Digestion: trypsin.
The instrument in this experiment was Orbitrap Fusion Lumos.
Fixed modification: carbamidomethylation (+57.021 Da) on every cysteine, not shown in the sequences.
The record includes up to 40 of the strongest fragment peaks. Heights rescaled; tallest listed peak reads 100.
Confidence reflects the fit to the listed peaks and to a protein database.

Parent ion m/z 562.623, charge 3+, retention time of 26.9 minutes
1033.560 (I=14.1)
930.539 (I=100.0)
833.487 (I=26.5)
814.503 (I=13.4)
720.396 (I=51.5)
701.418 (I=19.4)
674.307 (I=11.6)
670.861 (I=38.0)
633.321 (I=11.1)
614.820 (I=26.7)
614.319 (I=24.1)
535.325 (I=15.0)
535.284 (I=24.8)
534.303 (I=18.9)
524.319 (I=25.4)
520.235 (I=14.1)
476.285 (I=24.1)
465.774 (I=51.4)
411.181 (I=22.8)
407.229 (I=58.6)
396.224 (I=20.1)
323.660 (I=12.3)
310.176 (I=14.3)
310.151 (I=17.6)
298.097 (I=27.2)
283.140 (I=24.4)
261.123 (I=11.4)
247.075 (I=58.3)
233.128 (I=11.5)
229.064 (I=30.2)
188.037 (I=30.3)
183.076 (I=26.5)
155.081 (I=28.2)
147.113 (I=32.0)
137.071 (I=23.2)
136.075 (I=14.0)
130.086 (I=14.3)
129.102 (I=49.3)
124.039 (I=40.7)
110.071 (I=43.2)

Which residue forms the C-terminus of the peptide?
The residue is lysine (K).

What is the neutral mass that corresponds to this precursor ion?
In daltons, 1684.847, from (m/z − 1.00728) × 3.

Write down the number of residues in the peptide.
The peptide has 14 residues.

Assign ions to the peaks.
147.113,y1
310.176,y2
407.229,y3
535.325,y4
833.487,y7
930.539,y8
465.774,y8++
534.303,y9++
614.319,y10++
670.861,y11++
720.396,y12++
247.075,b2
129.102,y1-H2O
130.086,y1-NH3
183.076,b2-CH4SO
229.064,b2-H2O
155.081,PG internal
233.128,PY-CO internal
261.123,PY internal
283.140,PGQ internal
298.097,CH internal
396.224,PGQI internal
411.181,LCH internal
524.319,PGQIK internal
110.071,immonium H
136.075,immonium Y
614.820,y10++ 13C

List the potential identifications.
* [+42.0106]-GM[+15.9949]VLCHPGQIKPYK | 85%

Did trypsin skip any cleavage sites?
There are none.

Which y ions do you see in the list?
y1, y2, y3, y4, y7, y8, y9, y10, y11 and y12.